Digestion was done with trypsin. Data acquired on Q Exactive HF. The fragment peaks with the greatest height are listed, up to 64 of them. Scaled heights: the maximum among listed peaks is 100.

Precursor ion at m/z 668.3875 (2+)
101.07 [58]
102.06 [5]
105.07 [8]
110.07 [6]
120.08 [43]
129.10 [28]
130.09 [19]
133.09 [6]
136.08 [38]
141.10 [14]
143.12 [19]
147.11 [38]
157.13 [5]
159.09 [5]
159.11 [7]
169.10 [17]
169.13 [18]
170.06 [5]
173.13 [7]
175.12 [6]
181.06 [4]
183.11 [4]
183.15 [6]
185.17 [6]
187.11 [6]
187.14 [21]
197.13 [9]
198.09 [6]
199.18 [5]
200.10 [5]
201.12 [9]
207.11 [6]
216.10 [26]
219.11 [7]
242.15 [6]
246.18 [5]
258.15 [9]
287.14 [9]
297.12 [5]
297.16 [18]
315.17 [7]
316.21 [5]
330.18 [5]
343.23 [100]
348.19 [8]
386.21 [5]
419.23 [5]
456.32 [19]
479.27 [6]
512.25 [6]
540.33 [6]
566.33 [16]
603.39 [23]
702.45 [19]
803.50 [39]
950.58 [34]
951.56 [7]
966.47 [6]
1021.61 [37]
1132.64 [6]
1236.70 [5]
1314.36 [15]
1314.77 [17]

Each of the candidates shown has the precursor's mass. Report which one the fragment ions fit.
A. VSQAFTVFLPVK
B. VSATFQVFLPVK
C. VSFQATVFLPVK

Select A (VSQAFTVFLPVK). Matched b and y ions: 13 for A, 9 for B and 9 for C.

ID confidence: 0.99
Peak assignments: y1 147.11, y2 246.18, y3 343.23, y4 456.32, y5 603.39, y6 702.45, y7 803.50, y8 950.58, y9 1021.61, y11 1236.70, b2 187.11, b3 315.17, b4 386.21, y1-H2O 129.10, y1-NH3 130.09, y10-NH3 1132.64, y10-H2O²⁺ 566.33, b2-H2O 169.10, b3-H2O 297.16, a2 159.11, internal PV-CO 169.13, internal TV-CO 173.13, internal TV-H2O 183.11, internal PV 197.13, internal SQ-H2O 198.09, internal QA 200.10, internal TV 201.12, internal SQ 216.10, internal AF 219.11, internal SQA 287.14, internal FTV-H2O 330.18, internal FTV 348.19, internal AFTV 419.23, imm. Q 101.07, imm. F 120.08